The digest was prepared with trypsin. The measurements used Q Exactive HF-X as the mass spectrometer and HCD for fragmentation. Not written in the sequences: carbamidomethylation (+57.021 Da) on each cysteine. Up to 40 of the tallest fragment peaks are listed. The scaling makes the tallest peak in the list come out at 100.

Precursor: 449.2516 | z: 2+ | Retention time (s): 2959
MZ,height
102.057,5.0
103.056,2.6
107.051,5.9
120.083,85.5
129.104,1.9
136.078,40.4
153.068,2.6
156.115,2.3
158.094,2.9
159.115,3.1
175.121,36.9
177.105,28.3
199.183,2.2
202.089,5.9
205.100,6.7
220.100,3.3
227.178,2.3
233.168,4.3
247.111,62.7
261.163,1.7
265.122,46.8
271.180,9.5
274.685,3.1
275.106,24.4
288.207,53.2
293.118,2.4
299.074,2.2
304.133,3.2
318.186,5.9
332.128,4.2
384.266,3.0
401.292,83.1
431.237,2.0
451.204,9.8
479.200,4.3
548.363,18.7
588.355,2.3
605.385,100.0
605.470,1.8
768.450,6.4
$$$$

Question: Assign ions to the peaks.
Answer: a1 (102.057) | imm(F) (120.083) | imm(Y) (136.078) | y1-NH3 (158.094) | y1 (175.121) | int. GF-CO (177.105) | int. IL-CO (199.183) | int. GF (205.100) | int. IL (227.178) | int. FI-CO (233.168) | int. FI (261.163) | a2 (265.122) | y2-NH3 (271.180) | y4++ (274.685) | b2-H2O (275.106) | y2 (288.207) | b2 (293.118) | int. GFI (318.186) | b3-H2O (332.128) | y3-NH3 (384.266) | y3 (401.292) | b4-H2O (479.200) | y4 (548.363) | y5-NH3 (588.355) | y5 (605.385) | y6 (768.450)

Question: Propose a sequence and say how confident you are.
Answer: EYGFILR [almost certain]

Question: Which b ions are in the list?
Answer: b2.

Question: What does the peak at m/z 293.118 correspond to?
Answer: m/z 293.118: b2, the first 2 residues (EY), charge 1+.